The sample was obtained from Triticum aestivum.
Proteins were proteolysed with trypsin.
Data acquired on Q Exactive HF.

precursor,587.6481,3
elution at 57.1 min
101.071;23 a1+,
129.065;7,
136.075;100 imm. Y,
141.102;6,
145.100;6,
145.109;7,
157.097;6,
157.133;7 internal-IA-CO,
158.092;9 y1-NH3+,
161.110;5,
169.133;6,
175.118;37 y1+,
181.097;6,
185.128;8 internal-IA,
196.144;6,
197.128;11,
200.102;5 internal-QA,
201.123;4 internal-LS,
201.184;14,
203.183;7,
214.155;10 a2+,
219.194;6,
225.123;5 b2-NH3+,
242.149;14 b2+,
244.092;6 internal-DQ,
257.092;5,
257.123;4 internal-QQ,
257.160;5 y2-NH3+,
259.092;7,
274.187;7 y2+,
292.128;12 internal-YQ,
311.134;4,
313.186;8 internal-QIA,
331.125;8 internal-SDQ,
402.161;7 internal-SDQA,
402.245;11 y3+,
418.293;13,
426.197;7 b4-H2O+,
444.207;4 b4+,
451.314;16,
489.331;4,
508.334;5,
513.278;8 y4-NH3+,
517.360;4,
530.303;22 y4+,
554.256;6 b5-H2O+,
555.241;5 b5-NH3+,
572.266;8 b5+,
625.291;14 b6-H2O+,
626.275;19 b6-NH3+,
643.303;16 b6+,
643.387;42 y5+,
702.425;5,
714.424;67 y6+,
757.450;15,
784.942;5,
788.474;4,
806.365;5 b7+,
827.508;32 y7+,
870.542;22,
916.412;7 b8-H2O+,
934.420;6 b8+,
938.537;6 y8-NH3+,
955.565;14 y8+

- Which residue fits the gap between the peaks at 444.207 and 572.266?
  Difference 128.059, in line with glutamine (Q) (residue mass 128.059).

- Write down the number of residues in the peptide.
  Length: 15 residues.

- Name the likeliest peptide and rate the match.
  QLSDQAYQIALQQVR
How sure: 0.99

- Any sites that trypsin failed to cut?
  No, none.